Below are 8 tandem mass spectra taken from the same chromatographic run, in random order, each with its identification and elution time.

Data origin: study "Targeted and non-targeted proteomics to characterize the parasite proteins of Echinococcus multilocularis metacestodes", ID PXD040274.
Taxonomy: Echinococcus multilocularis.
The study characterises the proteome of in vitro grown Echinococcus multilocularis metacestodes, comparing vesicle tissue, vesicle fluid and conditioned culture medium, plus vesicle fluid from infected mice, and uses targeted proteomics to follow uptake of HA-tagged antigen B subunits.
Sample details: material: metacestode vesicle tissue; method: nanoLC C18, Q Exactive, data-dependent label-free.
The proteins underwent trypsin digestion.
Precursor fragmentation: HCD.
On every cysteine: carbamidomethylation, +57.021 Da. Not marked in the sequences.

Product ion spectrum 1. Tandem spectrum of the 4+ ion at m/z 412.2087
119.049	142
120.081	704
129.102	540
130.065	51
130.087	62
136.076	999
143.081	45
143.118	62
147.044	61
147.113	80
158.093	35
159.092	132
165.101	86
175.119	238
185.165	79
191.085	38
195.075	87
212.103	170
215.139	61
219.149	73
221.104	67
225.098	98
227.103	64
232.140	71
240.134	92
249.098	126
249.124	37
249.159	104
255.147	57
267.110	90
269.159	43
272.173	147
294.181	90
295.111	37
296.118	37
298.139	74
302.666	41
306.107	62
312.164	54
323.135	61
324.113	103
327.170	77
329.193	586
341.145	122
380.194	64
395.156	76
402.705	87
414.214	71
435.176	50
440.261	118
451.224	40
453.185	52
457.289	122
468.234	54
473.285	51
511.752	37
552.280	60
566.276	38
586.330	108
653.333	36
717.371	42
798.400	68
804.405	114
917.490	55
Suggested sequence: YLEHWLSMEKPGR 0.99
Identified fragments:
136.076 imm Y
158.093 y1-NH3
159.092 imm W
165.101 y3++
175.119 y1
232.140 y2
249.098 EH-H2O internal
249.159 a2
267.110 EH internal
312.164 y3-NH3
329.193 y3
380.194 LEH internal
402.705 y7++
414.214 y10+++
435.176 EHW-H2O internal
440.261 y4-NH3
453.185 EHW internal
457.289 y4
566.276 LEHW internal
586.330 y5
717.371 y6
804.405 y7
917.490 y8
tR = 32.5 min

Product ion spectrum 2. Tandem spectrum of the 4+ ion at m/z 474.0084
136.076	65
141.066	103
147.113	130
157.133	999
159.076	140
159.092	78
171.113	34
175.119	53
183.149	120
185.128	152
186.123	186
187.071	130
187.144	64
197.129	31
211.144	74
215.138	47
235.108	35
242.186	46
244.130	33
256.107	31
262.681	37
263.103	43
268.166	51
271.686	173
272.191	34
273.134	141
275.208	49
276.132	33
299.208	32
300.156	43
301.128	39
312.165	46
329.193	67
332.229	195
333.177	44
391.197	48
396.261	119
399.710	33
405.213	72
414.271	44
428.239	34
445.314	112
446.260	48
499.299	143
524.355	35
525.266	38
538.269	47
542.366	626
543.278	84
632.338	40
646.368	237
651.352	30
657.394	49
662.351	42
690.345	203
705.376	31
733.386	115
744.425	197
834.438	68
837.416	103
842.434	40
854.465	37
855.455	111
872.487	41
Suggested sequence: AIGEIKDFFQSDPLGKK 0.99
Identified fragments:
147.113 y1
157.133 a2
159.076 GE-CO internal
171.113 IG internal
183.149 PL-CO internal
185.128 b2
186.123 GK internal
187.071 GE internal
211.144 PL internal
235.108 DF-CO internal
242.186 IK internal
244.130 KD internal
263.103 DF internal
268.166 PLG internal
271.686 y5++
275.208 y2
276.132 FQ internal
299.208 LGK internal
300.156 IGE internal
332.229 y3
391.197 KDF internal
396.261 PLGK internal
445.314 y4
538.269 KDFF internal
542.366 y5
657.394 y6
705.376 y12++
744.425 y7
855.455 y8-NH3
872.487 y8
tR = 35.8 min

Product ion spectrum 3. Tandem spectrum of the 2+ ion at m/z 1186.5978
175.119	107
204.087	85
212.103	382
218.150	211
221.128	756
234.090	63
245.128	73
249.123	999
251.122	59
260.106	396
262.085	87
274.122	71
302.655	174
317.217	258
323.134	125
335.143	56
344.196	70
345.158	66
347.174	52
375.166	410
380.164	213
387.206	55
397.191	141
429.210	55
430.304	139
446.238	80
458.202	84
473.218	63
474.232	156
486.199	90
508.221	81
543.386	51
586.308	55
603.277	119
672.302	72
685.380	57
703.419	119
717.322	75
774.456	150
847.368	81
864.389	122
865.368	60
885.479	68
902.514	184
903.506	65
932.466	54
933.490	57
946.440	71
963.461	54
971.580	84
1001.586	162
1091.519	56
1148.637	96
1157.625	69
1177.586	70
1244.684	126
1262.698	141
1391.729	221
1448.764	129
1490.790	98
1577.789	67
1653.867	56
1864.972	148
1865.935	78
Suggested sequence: TFMQPNYVENFVQACLIVAK 0.99
Identified fragments:
212.103 PN internal
218.150 y2
221.128 a2
249.123 b2
260.106 MQ internal
274.122 CL internal
317.217 y3
345.158 ACL internal
375.166 PNY internal
380.164 b3
387.206 CLI internal
430.304 y4
446.238 FVQA internal
473.218 QACL internal
474.232 PNYV internal
508.221 b4
543.386 y5
603.277 PNYVE internal
703.419 y6
717.322 PNYVEN internal
774.456 y7
865.368 b7-NH3
885.479 y8-NH3
902.514 y8
1001.586 y9
1148.637 y10
1177.586 precursor-H2O++
1262.698 y11
1391.729 y12
1490.790 y13
1653.867 y14
1864.972 y16
tR = 48.4 min

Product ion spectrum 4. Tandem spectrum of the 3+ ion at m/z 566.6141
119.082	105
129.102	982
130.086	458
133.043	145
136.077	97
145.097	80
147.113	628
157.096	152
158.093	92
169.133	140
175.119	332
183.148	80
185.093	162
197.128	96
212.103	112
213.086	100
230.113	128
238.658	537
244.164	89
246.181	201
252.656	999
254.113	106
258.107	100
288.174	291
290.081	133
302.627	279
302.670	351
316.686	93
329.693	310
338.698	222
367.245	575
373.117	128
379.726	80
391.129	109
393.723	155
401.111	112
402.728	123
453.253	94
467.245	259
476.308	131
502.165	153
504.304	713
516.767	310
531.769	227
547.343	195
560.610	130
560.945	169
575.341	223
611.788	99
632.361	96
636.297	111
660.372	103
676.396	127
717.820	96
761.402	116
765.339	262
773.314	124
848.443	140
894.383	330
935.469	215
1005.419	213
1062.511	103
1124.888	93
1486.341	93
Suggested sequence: RPLHATQEECETVK 0.99
Identified fragments:
129.102 y1-H2O
130.086 y1-NH3
133.043 imm C(cam)
147.113 y1
175.119 b3-H2O++
212.103 TQ-H2O internal
230.113 TQ internal
246.181 y2
252.656 b4++
258.107 QE internal
288.174 b5++
290.081 EC internal
329.693 b6-H2O++
338.698 b6++
367.245 b3
373.117 CET-H2O internal
391.129 CET internal
393.723 b7-H2O++
402.728 b7++
467.245 b8++
476.308 a4
504.304 b4
531.769 b9++
547.343 a5
560.610 precursor-H2O+++
560.945 precursor-NH3+++
575.341 b5
611.788 b10++
636.297 y5
676.396 b6
717.820 b12-H2O++
765.339 y6
894.383 y7
1005.419 y8-NH3
tR = 14.5 min

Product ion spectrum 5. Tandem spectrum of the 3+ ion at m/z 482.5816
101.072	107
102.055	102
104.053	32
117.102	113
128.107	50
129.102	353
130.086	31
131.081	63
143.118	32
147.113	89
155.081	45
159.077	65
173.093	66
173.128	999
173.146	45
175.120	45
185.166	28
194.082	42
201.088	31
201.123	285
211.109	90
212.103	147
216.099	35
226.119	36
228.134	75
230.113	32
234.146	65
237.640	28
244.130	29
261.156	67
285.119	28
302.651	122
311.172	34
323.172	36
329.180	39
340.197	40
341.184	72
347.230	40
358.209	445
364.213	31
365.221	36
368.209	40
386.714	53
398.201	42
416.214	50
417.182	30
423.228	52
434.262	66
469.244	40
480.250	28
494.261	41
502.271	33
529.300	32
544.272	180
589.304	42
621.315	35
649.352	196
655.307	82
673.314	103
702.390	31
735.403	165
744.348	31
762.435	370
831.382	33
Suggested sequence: LKEMLSAEGEPNK 0.99
Identified fragments:
102.055 imm E
104.053 imm M
129.102 y1-H2O
130.086 y1-NH3
131.081 y2++
147.113 y1
244.130 y4++
261.156 y2
340.197 y3-H2O
341.184 y3-NH3
358.209 y3
469.244 y4-H2O
480.250 b9++
502.271 b4
544.272 y5
655.307 y6-H2O
673.314 y6
702.390 b6
744.348 y7
831.382 y8
tR = 19.7 min

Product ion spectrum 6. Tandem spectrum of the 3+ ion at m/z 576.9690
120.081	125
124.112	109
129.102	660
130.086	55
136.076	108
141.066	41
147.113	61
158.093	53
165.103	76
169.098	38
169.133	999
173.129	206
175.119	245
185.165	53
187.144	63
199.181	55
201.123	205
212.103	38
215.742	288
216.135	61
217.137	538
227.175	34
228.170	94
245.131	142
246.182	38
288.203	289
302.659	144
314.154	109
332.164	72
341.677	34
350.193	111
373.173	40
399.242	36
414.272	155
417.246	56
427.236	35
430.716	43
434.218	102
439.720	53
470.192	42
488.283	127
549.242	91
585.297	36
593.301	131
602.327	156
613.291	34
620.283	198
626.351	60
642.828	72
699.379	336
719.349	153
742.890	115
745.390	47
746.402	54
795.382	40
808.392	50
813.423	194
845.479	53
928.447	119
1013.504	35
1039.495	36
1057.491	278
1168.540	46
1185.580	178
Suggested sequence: LMSLVKEDNPNAEIR 0.99
Identified fragments:
158.093 y1-NH3
173.129 SL-CO internal
175.119 y1
201.123 SL internal
212.103 NP internal
217.137 a2
228.170 VK internal
245.131 b2
288.203 y2
314.154 b3-H2O
332.164 b3
341.677 y6-NH3++
350.193 y6++
373.173 KED internal
417.246 y3
427.236 b4-H2O
488.283 y4
585.297 y5-NH3
593.301 y10++
602.327 y5
642.828 y11++
699.379 y6
742.890 y13++
813.423 y7
928.447 y8
1013.504 b9-NH3
1057.491 y9
1185.580 y10
Apparently also in the isolation window: ADKEHLTTIVADMQR/3 at m/z 576.63, with y3 434.218, y4 549.242, y5 620.283, y6 719.349
tR = 26.8 min

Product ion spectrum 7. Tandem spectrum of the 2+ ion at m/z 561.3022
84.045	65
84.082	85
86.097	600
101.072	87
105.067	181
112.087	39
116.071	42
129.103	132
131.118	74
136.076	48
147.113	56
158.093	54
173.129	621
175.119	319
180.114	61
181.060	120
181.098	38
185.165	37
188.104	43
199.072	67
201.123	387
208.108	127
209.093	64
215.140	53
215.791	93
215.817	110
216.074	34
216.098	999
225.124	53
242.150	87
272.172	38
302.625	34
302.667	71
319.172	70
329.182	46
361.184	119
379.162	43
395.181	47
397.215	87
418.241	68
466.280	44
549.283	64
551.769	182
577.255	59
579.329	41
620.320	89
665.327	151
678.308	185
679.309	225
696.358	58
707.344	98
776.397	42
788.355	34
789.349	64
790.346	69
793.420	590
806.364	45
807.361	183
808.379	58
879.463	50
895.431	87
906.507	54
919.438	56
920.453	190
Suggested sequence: SQIPTEYRK 0.99
Identified fragments:
84.045 imm E-H2O
84.082 imm K-NH3
86.097 imm L/I
101.072 imm Q
112.087 imm R-NH3
129.103 y1-H2O
136.076 imm Y
147.113 y1
188.104 a2
199.072 b2-NH3
216.098 b2
329.182 b3
397.215 y6++
466.280 y3
776.397 y6-NH3
793.420 y6
906.507 y7
Apparently also in the isolation window: TVIQTTDADR/2 at m/z 560.29, with y1 175.119, b2 201.123, y3 361.184, y5 577.255, y6 678.308, y7 806.364
tR = 16.9 min

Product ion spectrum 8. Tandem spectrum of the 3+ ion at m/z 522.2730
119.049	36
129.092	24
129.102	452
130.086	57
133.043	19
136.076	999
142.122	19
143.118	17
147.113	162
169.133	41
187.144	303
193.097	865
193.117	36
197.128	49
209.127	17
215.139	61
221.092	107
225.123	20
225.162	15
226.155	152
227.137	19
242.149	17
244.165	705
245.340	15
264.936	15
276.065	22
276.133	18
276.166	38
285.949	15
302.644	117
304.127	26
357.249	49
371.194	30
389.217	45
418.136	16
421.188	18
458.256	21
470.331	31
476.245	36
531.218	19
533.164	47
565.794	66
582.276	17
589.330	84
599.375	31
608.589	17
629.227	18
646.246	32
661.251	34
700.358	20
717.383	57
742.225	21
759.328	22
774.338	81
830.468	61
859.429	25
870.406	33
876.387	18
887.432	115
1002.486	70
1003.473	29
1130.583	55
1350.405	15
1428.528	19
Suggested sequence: GYTIKDCQELLPK 0.99
Identified fragments:
129.102 y1-H2O
130.086 y1-NH3
133.043 imm C(cam)
136.076 imm Y
147.113 y1
187.144 TI-CO internal
193.097 a2
197.128 TI-H2O internal
215.139 TI internal
221.092 b2
226.155 y2-H2O
227.137 y2-NH3
244.165 y2
276.065 DC internal
304.127 b3-H2O
357.249 y3
371.194 QEL internal
418.136 CQE internal
470.331 y4
531.218 CQEL internal
533.164 DCQE internal
565.794 y9++
599.375 y5
1002.486 y8
1130.583 y9
tR = 27.9 min